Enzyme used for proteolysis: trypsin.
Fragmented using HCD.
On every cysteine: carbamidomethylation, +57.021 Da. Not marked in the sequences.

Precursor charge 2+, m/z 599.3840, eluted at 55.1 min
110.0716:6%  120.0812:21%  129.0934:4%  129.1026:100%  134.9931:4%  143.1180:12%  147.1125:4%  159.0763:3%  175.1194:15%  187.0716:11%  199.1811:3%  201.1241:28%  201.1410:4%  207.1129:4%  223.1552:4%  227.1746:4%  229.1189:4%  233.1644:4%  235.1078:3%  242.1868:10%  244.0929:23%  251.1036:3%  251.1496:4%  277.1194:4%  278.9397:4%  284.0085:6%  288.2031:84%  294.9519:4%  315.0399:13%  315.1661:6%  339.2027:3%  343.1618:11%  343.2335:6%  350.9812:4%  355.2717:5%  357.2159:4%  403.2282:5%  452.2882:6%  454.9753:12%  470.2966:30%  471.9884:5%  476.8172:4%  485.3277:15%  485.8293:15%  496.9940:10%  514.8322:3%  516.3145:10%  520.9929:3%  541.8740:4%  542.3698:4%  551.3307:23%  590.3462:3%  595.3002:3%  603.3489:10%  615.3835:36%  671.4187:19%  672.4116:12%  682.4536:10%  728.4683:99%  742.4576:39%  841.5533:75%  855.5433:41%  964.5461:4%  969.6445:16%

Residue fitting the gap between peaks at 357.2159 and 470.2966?
The peaks are 113.0807 apart, matching leucine or isoleucine (L/I) with residue mass 113.0841.

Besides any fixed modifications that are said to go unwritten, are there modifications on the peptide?
No reportable modification.

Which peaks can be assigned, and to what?
  175.12 y1
  199.18 II-CO internal
  201.12 a2
  227.17 II internal
  229.12 b2
  242.19 IK internal
  288.20 y2
  339.20 b3-H2O
  355.27 IKI internal
  357.22 b3
  403.23 y3
  452.29 b4-H2O
  470.30 b4
  476.82 y8-NH3++
  485.33 y8++
  485.83 y8++ iso1
  516.31 y4
  541.87 y9++
  615.38 y5
  682.45 b6
  728.47 y6
  841.55 y7
  969.64 y8

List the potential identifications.
DIKIIVLDLR
Match confidence: 99%
Runners-up: none in contention